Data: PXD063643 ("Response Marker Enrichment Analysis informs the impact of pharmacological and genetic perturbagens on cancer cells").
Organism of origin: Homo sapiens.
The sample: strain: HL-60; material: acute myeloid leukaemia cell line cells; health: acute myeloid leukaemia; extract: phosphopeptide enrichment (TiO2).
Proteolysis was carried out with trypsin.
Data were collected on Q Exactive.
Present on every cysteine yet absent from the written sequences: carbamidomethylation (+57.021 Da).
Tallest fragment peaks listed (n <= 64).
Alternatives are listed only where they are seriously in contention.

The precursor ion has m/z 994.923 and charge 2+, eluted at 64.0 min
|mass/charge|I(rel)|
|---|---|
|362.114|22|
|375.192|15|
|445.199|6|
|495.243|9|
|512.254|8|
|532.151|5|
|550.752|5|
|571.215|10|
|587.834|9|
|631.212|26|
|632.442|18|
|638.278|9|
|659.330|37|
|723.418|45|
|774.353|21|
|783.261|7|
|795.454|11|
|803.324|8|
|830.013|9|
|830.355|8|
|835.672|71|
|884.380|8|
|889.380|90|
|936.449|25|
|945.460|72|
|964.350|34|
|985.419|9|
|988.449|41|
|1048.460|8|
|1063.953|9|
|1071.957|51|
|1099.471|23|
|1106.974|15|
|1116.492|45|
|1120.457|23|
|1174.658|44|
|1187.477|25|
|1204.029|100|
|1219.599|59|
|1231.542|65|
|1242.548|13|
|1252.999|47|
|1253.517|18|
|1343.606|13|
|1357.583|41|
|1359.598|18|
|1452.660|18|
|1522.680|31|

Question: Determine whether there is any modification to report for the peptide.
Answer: No modifications to list.

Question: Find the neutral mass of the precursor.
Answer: Multiplying (m/z − 1.00728) by 2 gives a neutral mass of 1987.831 Da.

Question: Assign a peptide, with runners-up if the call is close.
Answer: DTSYYQDQVDDFHEAR
Match confidence: confident

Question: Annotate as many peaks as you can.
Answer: {"y3": 375.19, "y4": 512.25, "y5": 659.33, "y6": 774.35, "y7": 889.38, "y8": 988.45, "y9-NH3": 1099.47, "y9": 1116.49, "y10": 1231.54, "y11": 1359.60, "y12": 1522.68}

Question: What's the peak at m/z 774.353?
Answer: The ion at m/z 774.353 is y6, corresponding to the last 6 residues (DFHEAR), charge 1+.

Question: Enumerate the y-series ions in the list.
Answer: y3, y4, y5, y6, y7, y8, y9, y10, y11 and y12.

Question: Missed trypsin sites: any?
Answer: There are none.